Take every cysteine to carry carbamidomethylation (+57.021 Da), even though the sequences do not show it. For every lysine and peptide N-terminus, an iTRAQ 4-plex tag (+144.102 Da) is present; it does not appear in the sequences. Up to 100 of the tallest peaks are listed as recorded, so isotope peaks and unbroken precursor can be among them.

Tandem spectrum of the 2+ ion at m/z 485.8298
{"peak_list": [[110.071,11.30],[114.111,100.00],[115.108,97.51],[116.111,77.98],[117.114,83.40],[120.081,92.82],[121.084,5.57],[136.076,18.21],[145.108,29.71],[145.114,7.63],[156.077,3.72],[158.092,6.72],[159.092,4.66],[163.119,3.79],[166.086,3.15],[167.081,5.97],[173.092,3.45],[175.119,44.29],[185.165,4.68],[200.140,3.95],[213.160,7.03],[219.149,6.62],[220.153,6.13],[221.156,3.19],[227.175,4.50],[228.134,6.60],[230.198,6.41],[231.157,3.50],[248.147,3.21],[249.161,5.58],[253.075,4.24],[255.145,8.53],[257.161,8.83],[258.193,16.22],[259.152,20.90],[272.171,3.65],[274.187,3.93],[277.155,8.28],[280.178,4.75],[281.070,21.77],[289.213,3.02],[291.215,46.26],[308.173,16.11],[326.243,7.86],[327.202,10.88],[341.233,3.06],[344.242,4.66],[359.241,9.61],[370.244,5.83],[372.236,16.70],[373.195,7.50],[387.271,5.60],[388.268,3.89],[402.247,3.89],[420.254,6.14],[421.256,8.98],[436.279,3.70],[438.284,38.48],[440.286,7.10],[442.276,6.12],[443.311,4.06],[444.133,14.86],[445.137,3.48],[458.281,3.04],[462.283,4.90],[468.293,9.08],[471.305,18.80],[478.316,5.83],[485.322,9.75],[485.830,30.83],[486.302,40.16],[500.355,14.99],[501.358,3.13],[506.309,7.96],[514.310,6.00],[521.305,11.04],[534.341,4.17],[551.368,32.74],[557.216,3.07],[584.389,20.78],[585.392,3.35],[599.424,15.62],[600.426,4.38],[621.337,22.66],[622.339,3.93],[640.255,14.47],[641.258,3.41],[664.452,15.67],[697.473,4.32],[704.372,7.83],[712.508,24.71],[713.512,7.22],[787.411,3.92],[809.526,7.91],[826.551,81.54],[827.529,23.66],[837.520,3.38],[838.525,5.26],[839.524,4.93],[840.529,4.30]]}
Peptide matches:
  NLVLLVR	99%
Modifications: only the fixed ones
Formula: C42[13C]3H83N12[15N]O10
Precursor error: -0.7 ppm
Explained intensity: 45%
Bond coverage: 6 of 6
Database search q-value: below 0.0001
Protein match: Large ribosomal subunit protein mL46 (Mrpl46, Q9EQI8)
Taxon: Mus musculus
Measured neutral mass: 969.645 Da
Order taken from the database: none
Peak labels: reporter (114.111), reporter (115.108), reporter (116.111), reporter (117.114), intact tag (145.108), y(1)-NH3+ (158.092), y(1)+ (175.119), a(1)+ (231.157), y(2)-NH3+ (257.161), b(1)+ (259.152), y(2)+ (274.187), internal LVL (326.243), a(2)+ (344.242), y(3)-NH3+ (370.244), b(2)+ (372.236), y(3)+ (387.271), a(3)+ (443.311), b(3)+ (471.305), precursor++ (485.830), y(4)+ (500.355), y(4)+ iso1 (501.358), b(4)+ (584.389), b(4)+ iso1 (585.392), y(5)+ (599.424), y(5)+ iso1 (600.426), b(5)+ (697.473), y(6)+ (712.508), y(6)+ iso1 (713.512)

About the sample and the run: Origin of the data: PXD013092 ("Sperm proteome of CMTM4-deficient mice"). The sample was obtained from Mus musculus. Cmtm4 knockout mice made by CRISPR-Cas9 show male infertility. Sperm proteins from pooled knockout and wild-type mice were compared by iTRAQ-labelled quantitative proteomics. Recorded for this sample: material: sperm; itraq mix: Cmtm4 knockout and wild type. Proteolytic enzyme: trypsin. Instrument used: Q Exactive.